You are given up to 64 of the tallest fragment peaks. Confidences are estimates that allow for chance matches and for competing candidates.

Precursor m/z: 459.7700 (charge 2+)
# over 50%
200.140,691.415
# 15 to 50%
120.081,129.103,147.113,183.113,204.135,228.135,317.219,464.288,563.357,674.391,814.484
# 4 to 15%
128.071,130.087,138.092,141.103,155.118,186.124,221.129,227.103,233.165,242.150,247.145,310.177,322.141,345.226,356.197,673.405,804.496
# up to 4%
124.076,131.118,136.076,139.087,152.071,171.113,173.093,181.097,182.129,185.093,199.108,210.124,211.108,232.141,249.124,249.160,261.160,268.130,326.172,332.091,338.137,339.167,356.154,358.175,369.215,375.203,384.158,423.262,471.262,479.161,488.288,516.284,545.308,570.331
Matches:
1) NLQVFLGK (prob. 90%)
PTMs: none
Elemental formula: C43H71N11O11
Monoisotopic mass: 917.5335 Da
Precursor mass error: -8.7 ppm
Backbone bonds with an ion: 7 of 7
Residues the ladder does not order: none
Peak assignments: 120.081 F immonium | 129.103 y1-H2O | 130.087 y1-NH3 | 147.113 y1 | 171.113 int. LG | 186.124 y2-H2O | 200.140 a2 | 204.135 y2 | 210.124 b2-H2O | 211.108 b2-NH3 | 228.135 b2 | 233.165 int. FL-CO | 242.150 int. LQ | 247.145 int. VF | 261.160 int. FL | 317.219 y3 | 339.167 b3-NH3 | 356.197 b3 | 375.203 int. QVF | 464.288 y4 | 488.288 int. LQVF | 563.357 y5 | 674.391 y6-NH3 | 691.415 y6 | 804.496 y7

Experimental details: Sample species: Homo sapiens. Fragmentation type: HCD.